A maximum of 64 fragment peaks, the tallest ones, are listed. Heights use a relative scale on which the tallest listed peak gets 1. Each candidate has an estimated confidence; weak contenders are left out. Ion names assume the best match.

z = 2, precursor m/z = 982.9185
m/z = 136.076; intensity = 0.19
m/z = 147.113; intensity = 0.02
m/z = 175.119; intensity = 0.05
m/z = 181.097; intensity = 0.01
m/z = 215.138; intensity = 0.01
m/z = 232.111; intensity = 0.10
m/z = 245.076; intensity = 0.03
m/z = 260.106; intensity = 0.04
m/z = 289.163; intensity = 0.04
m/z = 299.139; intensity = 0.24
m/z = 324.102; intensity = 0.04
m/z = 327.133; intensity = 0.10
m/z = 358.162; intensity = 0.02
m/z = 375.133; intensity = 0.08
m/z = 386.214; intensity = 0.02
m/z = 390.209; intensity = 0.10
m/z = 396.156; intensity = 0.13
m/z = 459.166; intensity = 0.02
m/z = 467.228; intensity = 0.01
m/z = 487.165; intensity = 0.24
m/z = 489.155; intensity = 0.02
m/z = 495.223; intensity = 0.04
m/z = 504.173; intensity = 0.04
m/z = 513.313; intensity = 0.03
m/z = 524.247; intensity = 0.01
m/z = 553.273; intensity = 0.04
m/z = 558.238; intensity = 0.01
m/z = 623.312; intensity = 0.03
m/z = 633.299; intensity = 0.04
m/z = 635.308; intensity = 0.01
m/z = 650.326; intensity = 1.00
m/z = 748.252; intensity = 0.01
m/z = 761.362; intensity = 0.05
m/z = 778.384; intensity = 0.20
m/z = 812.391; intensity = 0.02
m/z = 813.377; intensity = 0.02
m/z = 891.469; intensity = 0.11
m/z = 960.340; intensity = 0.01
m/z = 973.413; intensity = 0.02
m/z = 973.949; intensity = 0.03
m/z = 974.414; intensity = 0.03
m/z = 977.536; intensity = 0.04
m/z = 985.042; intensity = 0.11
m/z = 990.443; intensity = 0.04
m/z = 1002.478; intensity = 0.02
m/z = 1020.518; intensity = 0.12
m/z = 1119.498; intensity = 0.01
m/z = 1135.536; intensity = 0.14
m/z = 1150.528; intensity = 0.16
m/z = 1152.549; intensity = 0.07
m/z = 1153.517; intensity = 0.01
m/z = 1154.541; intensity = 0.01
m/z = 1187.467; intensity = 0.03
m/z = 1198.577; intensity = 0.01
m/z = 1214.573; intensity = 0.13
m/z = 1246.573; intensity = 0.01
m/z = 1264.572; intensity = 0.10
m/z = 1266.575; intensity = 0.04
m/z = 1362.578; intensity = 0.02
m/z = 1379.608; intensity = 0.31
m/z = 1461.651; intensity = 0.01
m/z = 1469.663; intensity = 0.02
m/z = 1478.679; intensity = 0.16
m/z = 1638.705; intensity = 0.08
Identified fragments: 175.119: y1, 289.163: y2, 390.209: y3, 553.273: y4, 650.326: y5, 778.384: y6, 891.469: y7, 1020.518: y8, 1135.536: y9, 1264.572: y10, 1379.608: y11, 1478.679: y12, 1638.705: y13, 327.133: b2, 487.165: b3, 1187.467: b9, 633.299: y5-NH3, 761.362: y6-NH3, 1246.573: y10-H2O, 1362.578: y11-NH3, 1461.651: y12-NH3, 299.139: a2, 459.166: a3, 974.414: p-NH3 2+, 232.111: internal C(+57.02)V-CO, 245.076: internal DE, 260.106: internal C(+57.02)V, 324.102: internal YC(+57.02), 358.162: internal DEL, 375.133: internal C(+57.02)VD, 504.173: internal C(+57.02)VDE, 136.076: imm(Y)
Peptide candidates:
- YYC(+57.02)VDEDELQPYTNR (confidence 0.99)
Theoretical neutral mass: 1963.8258 Da
Matched intensity: 77%
From protein: Methyl-CpG-binding domain protein 1 (MBD1, Q9UIS9)
Protein positions: 318-332
Protein's organism: Homo sapiens
Neutral mass: 1963.822 Da

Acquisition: Organism of origin: Homo sapiens. Fragmentation type: HCD.